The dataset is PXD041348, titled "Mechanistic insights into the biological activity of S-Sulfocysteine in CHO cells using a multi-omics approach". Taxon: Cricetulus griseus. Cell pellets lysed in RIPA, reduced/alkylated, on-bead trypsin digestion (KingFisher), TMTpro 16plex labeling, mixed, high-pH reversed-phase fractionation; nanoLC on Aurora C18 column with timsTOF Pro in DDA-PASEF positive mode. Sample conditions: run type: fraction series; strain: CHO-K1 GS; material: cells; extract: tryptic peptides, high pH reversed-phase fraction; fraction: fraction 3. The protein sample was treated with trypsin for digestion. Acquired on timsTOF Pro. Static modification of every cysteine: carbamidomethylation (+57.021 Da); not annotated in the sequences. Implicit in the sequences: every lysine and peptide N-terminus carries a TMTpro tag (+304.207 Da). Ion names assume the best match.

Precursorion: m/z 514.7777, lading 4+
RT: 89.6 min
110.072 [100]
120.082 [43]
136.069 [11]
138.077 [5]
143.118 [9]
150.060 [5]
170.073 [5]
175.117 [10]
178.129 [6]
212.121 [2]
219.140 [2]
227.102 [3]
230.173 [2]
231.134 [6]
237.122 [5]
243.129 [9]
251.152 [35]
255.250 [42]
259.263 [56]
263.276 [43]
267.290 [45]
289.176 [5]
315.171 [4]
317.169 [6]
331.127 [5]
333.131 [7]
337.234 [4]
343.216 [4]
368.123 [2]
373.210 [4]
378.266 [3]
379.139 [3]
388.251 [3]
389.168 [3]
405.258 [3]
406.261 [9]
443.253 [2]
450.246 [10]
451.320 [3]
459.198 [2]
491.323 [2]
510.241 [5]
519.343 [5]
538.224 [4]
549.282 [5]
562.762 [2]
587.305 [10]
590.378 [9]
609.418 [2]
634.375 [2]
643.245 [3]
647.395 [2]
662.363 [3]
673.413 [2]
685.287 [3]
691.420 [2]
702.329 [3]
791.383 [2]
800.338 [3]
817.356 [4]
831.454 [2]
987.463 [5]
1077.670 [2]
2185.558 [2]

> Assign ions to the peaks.
mz,ion
110.072,immonium H
120.082,immonium F
175.117,y1
378.266,a1
406.261,b1
450.246,y3
519.343,b2
562.762,y9 2+
587.305,y4
590.378,b3
673.413,b4-H2O
691.420,b4
702.329,y5
800.338,y6-NH3
817.356,y6
987.463,y8

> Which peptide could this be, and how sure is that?
- TLATQLHGIDDHFQR, probability 0.99

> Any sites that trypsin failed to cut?
Zero.

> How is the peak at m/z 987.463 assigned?
m/z 987.463 is labelled y8, which refers to the last 8 residues (GIDDHFQR), charge 1+.

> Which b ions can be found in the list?
b1, b2, b3 and b4.